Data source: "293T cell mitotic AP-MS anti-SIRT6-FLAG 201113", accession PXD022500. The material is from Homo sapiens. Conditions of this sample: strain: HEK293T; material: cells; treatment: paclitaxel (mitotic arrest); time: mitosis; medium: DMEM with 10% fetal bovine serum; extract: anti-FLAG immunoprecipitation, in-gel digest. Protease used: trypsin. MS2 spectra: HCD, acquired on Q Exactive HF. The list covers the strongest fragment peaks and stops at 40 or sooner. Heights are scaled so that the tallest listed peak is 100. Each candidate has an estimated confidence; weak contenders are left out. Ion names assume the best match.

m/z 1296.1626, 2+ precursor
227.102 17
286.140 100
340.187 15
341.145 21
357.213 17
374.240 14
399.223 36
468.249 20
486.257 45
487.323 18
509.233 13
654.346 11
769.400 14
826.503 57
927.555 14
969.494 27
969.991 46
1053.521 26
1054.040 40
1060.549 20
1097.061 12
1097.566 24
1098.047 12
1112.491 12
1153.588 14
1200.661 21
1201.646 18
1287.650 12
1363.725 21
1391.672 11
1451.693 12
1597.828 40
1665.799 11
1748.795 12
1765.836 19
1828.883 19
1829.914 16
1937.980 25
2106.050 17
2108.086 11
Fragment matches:
- y3 +QVK, 374.240
- y4 +L, 487.323
- y7 +PEL, 826.503
- y8 +T, 927.555
- y10 +C(cam)L, 1200.661
- y11 +Y, 1363.725
- y13 +PH, 1597.828
- y16 +PEN, 1937.980
- y16++, 969.494
- y18 +PA, 2106.050
- y18++, 1053.521
- y19++ +S, 1097.061
- y20++ +I, 1153.588
- b2 +(cam)-ID, 286.140
- b3 +I, 399.223
- b4 +S, 486.257
- b6 +PA, 654.346
- b12, 1391.672
- b15 +C(cam)LT, 1765.836
- y3-NH3, 357.213
- b4-H2O, 468.249
- b15-NH3, 1748.795
- precursor-NH3++, 1287.650
- PE internal, 227.102
- PEL internal, 340.187
- PEN internal, 341.145
- PAPEN internal, 509.233
- y16++ 13C, 969.991
- y19++ 13C, 1097.566
ID: (cam)-IDISPAPENPHYC(cam)LTPELLQVK (0.65); alternatively ID(cam)ISPAPENPHYC(cam)LTPELLQVK (0.10); alternatively none of these (0.25)
Neutral mass: 2590.311 Da